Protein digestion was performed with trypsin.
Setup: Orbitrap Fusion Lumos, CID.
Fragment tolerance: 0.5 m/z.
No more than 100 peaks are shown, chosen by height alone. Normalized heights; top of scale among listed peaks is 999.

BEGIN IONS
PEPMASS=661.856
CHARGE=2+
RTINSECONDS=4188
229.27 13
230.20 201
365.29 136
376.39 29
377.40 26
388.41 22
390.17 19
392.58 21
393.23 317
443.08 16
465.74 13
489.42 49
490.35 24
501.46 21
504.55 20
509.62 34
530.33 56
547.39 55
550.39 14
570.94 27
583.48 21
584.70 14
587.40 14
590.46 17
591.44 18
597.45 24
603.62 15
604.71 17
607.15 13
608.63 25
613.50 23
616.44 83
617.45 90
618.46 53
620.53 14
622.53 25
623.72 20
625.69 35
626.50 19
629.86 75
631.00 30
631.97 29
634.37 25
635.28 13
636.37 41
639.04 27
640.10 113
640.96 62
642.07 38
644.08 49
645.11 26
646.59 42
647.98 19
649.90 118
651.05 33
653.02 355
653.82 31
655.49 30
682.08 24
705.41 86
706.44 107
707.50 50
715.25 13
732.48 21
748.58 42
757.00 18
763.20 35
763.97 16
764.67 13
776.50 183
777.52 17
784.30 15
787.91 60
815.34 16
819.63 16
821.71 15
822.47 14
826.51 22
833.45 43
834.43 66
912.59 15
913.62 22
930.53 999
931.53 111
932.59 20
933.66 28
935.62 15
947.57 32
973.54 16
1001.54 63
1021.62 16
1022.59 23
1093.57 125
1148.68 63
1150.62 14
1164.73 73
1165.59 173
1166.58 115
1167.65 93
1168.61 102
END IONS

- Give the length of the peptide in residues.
  Length: 10 residues.

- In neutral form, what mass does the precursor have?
  From (m/z − 1.00728) × 2 we get 1321.697 Da.

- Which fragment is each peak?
  547.39 → y(5)
732.48 → y(7)
833.45 → y(8)
930.53 → y(9)
490.35 → b(2)
705.41 → b(4)
776.50 → b(5)
1001.54 → b(8)
1148.68 → b(9)
530.33 → y(5)-NH3
365.29 → a(1)
393.23 → y(3) or b(1)
653.02 → precursor-H2O++
777.52 → b(5) isotope
931.53 → y(9) isotope

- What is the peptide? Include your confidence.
  1) [+229.1629]-YPTNAPGAFR - 0.99

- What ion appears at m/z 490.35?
  m/z 490.35, ion b(2), the first 2 residues (YP), charge 1+.

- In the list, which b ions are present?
  b2, b4, b5, b8 and b9.

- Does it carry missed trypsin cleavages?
  No site was missed.